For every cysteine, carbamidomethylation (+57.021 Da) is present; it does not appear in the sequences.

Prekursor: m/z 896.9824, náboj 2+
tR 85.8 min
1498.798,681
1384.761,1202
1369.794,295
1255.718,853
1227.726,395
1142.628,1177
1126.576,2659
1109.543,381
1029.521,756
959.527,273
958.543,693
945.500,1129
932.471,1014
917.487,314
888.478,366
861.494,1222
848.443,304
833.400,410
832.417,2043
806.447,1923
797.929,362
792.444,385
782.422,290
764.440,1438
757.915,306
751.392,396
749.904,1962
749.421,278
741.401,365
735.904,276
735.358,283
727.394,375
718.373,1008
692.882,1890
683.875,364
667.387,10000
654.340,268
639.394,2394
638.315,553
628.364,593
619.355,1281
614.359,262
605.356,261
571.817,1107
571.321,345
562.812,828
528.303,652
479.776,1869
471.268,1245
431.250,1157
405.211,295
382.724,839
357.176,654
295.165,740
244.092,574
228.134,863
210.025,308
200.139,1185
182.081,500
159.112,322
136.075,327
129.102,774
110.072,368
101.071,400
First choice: SVQRPVPPPPSLENIY (0.99)
Mods: none
Formula: C82H129N21O24
Calculated mass: 1791.9519 Da
Mass error: -0.9 ppm
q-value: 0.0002
Protein: Uracil-DNA glycosylase (UNG, P13051)
Species: Homo sapiens
Stretches of unproven order: S1-R4, P5-V6
Annotation:
182.081  y1
295.165  y2
932.471  y8
1029.521  y9
1126.576  y10
471.268  b4
667.387  b6
764.440  b7
861.494  b8
431.250  b8^2+
958.543  b9
479.776  b9^2+
528.303  b10^2+
1142.628  b11
571.817  b11^2+
1255.718  b12
628.364  b12^2+
1384.761  b13
692.882  b13^2+
1498.798  b14
749.904  b14^2+
806.447  b15^2+
1109.543  y10-NH3
562.812  b11-H2O^2+
619.355  b12-H2O^2+
683.875  b13-H2O^2+
797.929  b15-NH3^2+
159.112  a2
639.394  a6
1227.726  a12
200.139  internal VQ-CO
228.134  internal VQ
244.092  internal EN
357.176  internal LEN
638.315  internal PPSLEN
654.340  internal PSLENI
101.071  Q immonium
136.075  Y immonium

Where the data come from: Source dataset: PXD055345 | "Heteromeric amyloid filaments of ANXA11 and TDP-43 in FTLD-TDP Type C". The analysed material came from Homo sapiens. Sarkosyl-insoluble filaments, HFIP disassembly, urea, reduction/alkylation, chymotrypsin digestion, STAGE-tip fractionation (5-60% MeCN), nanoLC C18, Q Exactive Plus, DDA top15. Experimental condition: material: prefrontal cortex, sarkosyl-insoluble filament extract; clinical group: FTLD-TDP type C; extract: sarkosyl-insoluble, chymotrypsin digest; fraction: 4. Proteins were cut into peptides with chymotrypsin. The measurements used Q Exactive Plus as the mass spectrometer and HCD for fragmentation.